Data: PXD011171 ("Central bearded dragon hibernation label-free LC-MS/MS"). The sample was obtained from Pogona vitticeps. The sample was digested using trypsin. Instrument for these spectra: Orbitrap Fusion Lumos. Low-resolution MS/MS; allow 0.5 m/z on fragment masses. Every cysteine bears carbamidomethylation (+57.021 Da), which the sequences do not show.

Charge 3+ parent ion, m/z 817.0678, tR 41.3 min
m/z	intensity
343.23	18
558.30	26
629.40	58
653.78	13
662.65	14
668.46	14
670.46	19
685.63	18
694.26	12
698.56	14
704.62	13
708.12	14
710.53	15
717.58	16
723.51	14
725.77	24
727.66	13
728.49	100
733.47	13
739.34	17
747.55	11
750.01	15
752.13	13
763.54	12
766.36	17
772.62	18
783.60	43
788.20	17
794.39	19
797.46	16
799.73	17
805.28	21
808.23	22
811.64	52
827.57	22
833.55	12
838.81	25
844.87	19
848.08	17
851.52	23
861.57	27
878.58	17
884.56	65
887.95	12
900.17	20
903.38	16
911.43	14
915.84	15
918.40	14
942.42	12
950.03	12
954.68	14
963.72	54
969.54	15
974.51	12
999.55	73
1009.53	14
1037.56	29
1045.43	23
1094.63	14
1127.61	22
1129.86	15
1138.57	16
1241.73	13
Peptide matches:
  SSDAYKKAWGNNQDGVVASQPAR (99%)
Modified residues: none
Elemental formula: C104H161N33O36
Cleavages seen: 13 of 22
Source protein: Multifunctional fusion protein (SNAP25, A0A6J0UT97)
Position in protein: 97-119
Organism: Pogona vitticeps
What each peak is: y3 = 343.23, y5 = 558.30, y6 = 629.40, y7 = 728.49, y8 = 827.57, y9 = 884.56, y10 = 999.55, y11 = 1127.61, y12 = 1241.73, y18++ = 963.72, b8 = 851.52, b9 = 1037.56, b10 = 1094.63, b14++ = 783.60, b16++ = 861.57, a9 = 1009.53